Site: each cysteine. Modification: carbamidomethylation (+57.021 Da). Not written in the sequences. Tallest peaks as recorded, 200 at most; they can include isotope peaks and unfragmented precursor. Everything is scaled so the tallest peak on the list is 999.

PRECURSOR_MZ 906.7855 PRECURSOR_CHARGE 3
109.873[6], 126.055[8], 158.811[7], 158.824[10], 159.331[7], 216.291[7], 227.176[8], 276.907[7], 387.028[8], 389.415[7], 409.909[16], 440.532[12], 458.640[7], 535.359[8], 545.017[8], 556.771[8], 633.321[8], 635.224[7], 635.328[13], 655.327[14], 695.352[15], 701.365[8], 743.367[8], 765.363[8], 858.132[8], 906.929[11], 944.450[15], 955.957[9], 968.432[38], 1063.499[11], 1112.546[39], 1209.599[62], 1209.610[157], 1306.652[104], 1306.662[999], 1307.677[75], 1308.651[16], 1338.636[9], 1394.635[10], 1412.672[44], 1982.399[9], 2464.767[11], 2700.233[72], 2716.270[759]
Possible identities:
* LLSMPGAQGAAAAGSEPPPATTSPEGQPK [0.60]
Neutral mass: 2717.335 Da
What each peak is:
ion	m/z
b(2)+	227.176
y(11)++	556.771
y(6)+	655.327
y(9)+	944.450
y(11)+	1112.546
y(12)+	1209.610
y(13)+	1306.662
y(13)+ isotope	1307.677
b(16)-H2O+	1394.635
b(16)+	1412.672

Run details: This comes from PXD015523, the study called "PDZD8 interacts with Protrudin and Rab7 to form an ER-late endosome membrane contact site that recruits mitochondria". Material from Homo sapiens was analysed. Sample details: strain: HCT116; material: cells; treatment: DSP crosslinking; extract: immunoprecipitation, on-bead tryptic digest. Digestion was done with trypsin. Spectra were acquired on Q Exactive Plus. Multiply charged fragments may be listed at their singly charged m/z, since the data were charge-deconvoluted.